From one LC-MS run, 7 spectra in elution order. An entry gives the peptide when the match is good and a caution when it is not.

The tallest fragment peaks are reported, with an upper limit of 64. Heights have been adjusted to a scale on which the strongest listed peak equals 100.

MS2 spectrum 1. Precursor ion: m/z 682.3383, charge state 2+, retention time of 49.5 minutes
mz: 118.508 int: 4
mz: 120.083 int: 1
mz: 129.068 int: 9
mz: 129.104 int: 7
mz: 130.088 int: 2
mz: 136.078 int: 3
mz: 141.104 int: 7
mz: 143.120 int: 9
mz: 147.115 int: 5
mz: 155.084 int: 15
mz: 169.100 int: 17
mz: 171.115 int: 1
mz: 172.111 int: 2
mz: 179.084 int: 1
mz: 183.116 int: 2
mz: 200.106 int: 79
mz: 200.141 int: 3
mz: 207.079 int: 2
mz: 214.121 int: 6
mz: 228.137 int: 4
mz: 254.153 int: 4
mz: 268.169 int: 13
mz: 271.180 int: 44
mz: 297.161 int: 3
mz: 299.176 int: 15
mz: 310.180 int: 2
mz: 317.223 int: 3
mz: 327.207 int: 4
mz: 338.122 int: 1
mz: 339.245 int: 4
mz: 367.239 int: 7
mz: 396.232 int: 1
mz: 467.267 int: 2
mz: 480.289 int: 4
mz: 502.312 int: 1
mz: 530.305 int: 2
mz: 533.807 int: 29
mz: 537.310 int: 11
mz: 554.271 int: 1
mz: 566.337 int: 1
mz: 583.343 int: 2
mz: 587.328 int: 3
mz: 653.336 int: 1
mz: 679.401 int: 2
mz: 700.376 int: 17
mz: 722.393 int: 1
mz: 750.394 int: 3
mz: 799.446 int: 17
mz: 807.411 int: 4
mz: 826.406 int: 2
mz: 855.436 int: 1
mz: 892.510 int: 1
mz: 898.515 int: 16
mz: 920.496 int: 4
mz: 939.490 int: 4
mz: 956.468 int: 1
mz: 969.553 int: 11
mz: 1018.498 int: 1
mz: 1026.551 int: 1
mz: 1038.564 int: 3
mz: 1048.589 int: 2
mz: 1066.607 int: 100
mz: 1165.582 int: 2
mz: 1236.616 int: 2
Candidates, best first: none found

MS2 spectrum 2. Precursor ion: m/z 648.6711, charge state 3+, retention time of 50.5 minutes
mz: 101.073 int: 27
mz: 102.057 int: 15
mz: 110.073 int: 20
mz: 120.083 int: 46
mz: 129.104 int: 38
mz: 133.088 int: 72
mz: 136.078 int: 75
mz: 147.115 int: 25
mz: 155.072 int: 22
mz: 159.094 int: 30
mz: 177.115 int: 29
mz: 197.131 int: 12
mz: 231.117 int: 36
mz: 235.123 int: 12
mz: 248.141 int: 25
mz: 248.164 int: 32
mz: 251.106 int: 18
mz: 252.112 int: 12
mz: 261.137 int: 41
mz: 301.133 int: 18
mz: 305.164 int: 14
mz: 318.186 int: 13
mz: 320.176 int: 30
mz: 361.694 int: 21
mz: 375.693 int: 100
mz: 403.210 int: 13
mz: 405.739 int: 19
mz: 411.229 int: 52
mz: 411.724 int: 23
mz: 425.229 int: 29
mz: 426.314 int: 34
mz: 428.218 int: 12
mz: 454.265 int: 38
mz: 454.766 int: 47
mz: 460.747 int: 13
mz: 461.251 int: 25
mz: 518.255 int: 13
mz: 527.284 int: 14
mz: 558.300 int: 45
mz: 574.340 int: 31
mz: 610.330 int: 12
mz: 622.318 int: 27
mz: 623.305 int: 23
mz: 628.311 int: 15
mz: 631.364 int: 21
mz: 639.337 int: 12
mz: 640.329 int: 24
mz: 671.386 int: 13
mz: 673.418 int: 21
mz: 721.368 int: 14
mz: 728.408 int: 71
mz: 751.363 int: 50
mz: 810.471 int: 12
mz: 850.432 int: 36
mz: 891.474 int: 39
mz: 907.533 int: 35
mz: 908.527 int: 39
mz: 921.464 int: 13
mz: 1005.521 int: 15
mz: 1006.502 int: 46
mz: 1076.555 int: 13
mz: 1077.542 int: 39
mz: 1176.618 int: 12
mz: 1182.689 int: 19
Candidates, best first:
1. QFLNHQVAN[+0.9840]YGLFYTK [high, 98%]
Explained peaks: 101.07 is a1, 110.07 is Imm-H, 120.08 is Imm-F, 129.10 is y1-18, 136.08 is Imm-Y, 147.12 is y1, 248.14 is a2, 248.16 is y2, 252.11 is internal NH, 318.19 is internal GLF, 375.69 is b6-18^2, 411.23 is y3, 425.23 is b7-18^2, 460.75 is b8-18^2, 558.30 is y4, 622.32 is b5-18, 623.31 is b5-17, 628.31 is b11-18^2, 640.33 is b5, 671.39 is y5, 721.37 is y12^2, 728.41 is y6, 751.36 is b6-17, 850.43 is b7-17, 891.47 is y7, 921.46 is b8-17, 1006.50 is y8, 1077.54 is y9, 1176.62 is y10

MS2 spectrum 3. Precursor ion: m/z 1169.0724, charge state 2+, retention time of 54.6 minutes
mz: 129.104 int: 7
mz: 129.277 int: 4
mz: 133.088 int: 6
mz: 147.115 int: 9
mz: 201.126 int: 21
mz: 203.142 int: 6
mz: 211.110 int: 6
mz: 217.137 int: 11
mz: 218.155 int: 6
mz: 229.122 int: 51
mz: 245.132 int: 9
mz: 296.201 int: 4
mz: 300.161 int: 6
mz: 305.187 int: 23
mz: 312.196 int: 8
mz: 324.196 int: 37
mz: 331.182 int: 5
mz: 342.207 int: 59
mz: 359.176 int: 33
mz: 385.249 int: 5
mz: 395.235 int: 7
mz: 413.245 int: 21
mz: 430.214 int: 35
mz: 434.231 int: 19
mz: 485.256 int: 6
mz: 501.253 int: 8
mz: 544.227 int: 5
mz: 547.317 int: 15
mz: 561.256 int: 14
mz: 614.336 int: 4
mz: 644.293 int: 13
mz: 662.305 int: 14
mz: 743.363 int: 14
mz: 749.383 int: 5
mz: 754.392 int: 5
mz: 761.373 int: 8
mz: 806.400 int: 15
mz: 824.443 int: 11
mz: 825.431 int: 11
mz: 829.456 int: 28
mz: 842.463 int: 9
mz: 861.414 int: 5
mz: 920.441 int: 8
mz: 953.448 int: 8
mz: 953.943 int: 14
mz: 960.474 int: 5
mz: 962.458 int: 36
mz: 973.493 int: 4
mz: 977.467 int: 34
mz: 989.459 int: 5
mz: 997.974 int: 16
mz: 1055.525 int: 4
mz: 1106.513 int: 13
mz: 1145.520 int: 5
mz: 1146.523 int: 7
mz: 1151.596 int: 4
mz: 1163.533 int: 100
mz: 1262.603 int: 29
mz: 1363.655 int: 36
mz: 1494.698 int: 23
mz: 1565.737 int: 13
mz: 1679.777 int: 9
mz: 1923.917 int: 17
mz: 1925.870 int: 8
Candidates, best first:
1. EVLAPFNAMTVGEGNGSDIESAK via the M+1 peak [high, 99%]
Explained peaks: 129.10 is y1-18, 147.12 is y1, 201.13 is a2, 211.11 is b2-18, 217.14 is internal PF-28, 218.16 is y2, 229.12 is b2, 245.13 is internal PF, 305.19 is y3, 324.20 is b3-18, 342.21 is b3, 359.18 is internal PFN, 385.25 is a4, 395.24 is b4-18, 413.25 is b4, 430.21 is internal APFN, 434.23 is y4, 547.32 is y5, 561.26 is internal PFNAM, 662.31 is internal PFNAMT, 749.38 is y7, 754.39 is b7-17, 806.40 is y8, 824.44 is b8-18, 825.43 is b8-17, 920.44 is y9, 953.45 is y19-18^2, 953.94 is y19-17^2, 962.46 is y19^2, 973.49 is b9, 977.47 is y10, 989.46 is y20-17^2, 997.97 is y20^2, 1106.51 is y11, 1145.52 is y12-18, 1146.52 is y12-18+i, 1163.53 is y12, 1262.60 is y13, 1363.66 is y14, 1494.70 is y15, 1565.74 is y16, 1679.78 is y17, 1923.92 is y19

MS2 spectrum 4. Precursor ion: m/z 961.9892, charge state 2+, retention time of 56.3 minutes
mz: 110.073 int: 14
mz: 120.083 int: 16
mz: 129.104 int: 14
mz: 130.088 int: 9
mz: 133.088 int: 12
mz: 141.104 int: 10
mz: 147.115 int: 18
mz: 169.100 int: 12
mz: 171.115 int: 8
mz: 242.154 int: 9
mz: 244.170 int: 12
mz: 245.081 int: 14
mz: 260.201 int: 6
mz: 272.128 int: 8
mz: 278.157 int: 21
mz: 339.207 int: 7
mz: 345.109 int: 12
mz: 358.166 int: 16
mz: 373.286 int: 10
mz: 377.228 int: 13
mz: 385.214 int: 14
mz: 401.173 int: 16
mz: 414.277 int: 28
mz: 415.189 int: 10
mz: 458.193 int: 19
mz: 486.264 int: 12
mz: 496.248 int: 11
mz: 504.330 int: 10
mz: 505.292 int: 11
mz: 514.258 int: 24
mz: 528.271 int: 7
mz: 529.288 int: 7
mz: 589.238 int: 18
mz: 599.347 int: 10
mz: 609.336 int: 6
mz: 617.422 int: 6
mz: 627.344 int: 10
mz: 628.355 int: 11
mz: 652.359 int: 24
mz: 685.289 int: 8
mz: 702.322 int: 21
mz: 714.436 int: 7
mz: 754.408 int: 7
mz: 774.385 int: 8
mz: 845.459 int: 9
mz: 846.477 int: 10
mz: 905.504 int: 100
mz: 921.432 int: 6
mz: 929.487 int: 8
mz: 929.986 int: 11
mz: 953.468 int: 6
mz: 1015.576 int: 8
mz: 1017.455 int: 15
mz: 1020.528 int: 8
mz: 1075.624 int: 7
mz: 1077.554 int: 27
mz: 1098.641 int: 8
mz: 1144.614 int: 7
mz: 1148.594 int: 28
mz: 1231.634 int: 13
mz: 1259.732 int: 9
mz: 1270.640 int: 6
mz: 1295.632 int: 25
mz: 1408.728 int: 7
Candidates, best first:
1. IGVDEIM[+15.9949]AGDPGVFQVMK via the M+1 peak [high, 99%]
Explained peaks: 120.08 is Imm-F, 129.10 is y1-18, 130.09 is y1-17, 147.12 is y1, 171.12 is b2, 245.08 is internal DE, 272.13 is internal GVD, 278.16 is y2, 358.17 is internal DEI, 377.23 is y3, 385.21 is b4, 401.17 is internal GVDE, 486.26 is a5, 496.25 is b5-18, 505.29 is y4, 514.26 is b5, 529.29 is internal PGVFQ, 599.35 is a6, 609.34 is b6-18, 627.34 is b6, 628.36 is internal PGVFQV, 652.36 is y5, 774.39 is b7, 905.50 is y8, 929.49 is p-64^2, 929.99 is p-64^2+i, 953.47 is b10-64, 1020.53 is y9, 1077.55 is y10, 1148.59 is y11, 1231.63 is y12-64, 1295.63 is y12, 1408.73 is y13

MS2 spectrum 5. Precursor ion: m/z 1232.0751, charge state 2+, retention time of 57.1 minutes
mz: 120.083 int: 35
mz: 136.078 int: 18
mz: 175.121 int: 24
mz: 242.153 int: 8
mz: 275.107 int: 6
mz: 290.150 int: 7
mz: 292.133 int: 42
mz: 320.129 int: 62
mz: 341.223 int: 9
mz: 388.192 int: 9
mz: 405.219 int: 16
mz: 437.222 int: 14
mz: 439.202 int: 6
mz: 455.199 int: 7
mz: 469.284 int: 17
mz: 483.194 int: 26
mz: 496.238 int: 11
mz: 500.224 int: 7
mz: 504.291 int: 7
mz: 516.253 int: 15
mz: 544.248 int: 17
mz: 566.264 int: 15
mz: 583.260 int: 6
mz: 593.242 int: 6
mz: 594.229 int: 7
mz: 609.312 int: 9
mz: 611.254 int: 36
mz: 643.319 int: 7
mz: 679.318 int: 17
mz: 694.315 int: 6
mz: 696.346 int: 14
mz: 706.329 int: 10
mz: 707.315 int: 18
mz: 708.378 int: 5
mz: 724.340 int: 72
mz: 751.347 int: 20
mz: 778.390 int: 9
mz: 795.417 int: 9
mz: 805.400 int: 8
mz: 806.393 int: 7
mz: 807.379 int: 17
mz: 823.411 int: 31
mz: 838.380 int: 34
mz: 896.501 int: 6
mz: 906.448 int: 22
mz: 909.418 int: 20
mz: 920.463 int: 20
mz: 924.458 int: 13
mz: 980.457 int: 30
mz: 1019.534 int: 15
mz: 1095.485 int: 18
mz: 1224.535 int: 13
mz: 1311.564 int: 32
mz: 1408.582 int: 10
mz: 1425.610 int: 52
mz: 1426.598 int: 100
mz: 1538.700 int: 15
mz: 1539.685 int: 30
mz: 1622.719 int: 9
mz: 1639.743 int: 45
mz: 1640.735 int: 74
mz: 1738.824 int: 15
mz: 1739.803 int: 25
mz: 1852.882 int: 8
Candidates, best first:
1. DGFYQLVTINSEDAASGQEFDR via the M+1 peak [medium, 75%]
2. DGFYQLVTIN[+0.9840]SEDAASGQEFDR [very low, 10%]
Explained peaks for the leading candidate: 120.08 is Imm-F, 136.08 is Imm-Y, 175.12 is y1, 242.15 is internal QL, 290.15 is y2, 292.13 is a3, 320.13 is b3, 341.22 is internal QLV, 405.22 is internal YQL, 437.22 is y3, 439.20 is internal FYQ, 455.20 is a4, 483.19 is b4, 504.29 is internal YQLV, 566.26 is y4, 583.26 is a5, 593.24 is b5-18, 594.23 is b5-17, 611.25 is b5, 696.35 is a6, 706.33 is b6-18, 707.32 is b6-17, 724.34 is b6, 751.35 is y6, 795.42 is a7, 805.40 is b7-18, 823.41 is b7, 838.38 is y7, 906.45 is b8-18, 909.42 is y8, 924.46 is b8, 980.46 is y9, 1019.53 is b9-18, 1095.49 is y10, 1224.54 is y11, 1311.56 is y12, 1408.58 is y13-17, 1425.61 is y13, 1538.70 is y14, 1622.72 is y15-17, 1639.74 is y15, 1640.74 is y15+i, 1738.82 is y16

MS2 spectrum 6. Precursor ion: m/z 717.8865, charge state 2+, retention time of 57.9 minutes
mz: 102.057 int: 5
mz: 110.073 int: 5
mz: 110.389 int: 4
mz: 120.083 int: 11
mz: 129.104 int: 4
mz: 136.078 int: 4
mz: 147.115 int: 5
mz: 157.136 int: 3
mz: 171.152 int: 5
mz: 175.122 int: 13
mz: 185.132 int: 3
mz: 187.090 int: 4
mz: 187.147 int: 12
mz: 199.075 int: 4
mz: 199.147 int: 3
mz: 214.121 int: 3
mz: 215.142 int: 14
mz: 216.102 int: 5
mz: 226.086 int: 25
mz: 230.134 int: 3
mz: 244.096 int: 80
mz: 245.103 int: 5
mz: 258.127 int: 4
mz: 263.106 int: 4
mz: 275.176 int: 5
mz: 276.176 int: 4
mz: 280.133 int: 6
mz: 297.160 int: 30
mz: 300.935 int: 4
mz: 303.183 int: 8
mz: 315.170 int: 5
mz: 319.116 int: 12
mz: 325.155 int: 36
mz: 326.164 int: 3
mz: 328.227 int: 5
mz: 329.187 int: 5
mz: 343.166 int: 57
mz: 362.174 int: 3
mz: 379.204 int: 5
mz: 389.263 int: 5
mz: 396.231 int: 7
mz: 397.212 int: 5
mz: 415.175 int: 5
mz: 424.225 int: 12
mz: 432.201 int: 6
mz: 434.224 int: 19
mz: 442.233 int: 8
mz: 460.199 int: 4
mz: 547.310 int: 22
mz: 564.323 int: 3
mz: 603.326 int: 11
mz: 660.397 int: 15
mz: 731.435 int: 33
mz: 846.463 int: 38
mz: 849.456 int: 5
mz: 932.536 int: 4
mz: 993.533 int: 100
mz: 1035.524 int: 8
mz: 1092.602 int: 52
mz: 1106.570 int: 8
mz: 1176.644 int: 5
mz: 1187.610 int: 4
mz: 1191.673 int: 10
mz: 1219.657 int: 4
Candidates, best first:
1. ENVVFDAIIMQR [high, 99%]
Explained peaks: 102.06 is a1, 120.08 is Imm-F, 157.14 is internal AI-28, 171.15 is internal VV-28, 175.12 is y1, 185.13 is internal AI, 199.15 is internal VV, 214.12 is internal NV, 216.10 is a2, 226.09 is b2-18, 244.10 is b2, 263.11 is internal FD, 303.18 is y2, 315.17 is a3, 325.16 is b3-18, 343.17 is b3, 362.17 is internal VFD, 424.23 is b4-18, 434.22 is y3, 442.23 is b4, 547.31 is y4, 660.40 is y5, 731.44 is y6, 846.46 is y7, 993.53 is y8, 1092.60 is y9, 1191.67 is y10

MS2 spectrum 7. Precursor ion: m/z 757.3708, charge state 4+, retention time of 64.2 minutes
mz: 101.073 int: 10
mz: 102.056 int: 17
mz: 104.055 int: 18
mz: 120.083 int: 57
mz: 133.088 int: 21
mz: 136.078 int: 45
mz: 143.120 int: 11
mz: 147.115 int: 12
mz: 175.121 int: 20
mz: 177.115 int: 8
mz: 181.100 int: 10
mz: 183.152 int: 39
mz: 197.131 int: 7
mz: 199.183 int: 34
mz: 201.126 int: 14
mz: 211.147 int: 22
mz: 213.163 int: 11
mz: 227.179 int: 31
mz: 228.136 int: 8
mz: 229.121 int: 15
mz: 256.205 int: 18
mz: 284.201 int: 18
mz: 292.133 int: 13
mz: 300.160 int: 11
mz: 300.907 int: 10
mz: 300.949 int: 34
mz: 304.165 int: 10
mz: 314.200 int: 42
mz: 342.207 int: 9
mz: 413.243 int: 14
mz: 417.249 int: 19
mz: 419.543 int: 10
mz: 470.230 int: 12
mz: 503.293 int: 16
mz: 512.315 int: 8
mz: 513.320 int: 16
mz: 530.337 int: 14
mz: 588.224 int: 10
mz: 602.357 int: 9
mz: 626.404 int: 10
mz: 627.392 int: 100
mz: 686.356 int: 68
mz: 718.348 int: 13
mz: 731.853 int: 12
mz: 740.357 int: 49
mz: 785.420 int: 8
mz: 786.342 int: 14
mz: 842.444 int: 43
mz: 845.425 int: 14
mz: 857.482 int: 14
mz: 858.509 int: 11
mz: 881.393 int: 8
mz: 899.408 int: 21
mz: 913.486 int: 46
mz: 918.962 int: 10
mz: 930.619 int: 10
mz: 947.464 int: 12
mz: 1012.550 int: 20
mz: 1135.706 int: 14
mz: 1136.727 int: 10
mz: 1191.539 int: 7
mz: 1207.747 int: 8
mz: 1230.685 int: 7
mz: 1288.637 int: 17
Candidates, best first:
1. LDDEDPTLYQFPIPIGSDETEPLLER + an aluminium ion in place of three protons (+23.958 Da) (site open) [low, 40%]
2. something else [low, 60%]
Explained peaks: 101.07 is Imm-Q, 102.06 is Imm-E, 120.08 is Imm-F, 136.08 is Imm-Y, 175.12 is y1, 201.13 is a2, 229.12 is b2, 304.17 is y2, 314.20 is y5^2, 417.25 is y3, 530.34 is y4, 588.22 is b5, 627.39 is y5, 731.85 is y13-17^2, 740.36 is y13^2, 845.43 is y15^2, 857.48 is y7, 881.39 is b8-18, 899.41 is b8, 918.96 is y16^2

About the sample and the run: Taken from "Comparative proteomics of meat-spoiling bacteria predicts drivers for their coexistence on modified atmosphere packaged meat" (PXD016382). Sample details: material: bacterial cells; medium: meat simulation medium; time: exponential growth phase. Digest: trypsin. MS/MS on Q Exactive HF-X, fragmentation by HCD.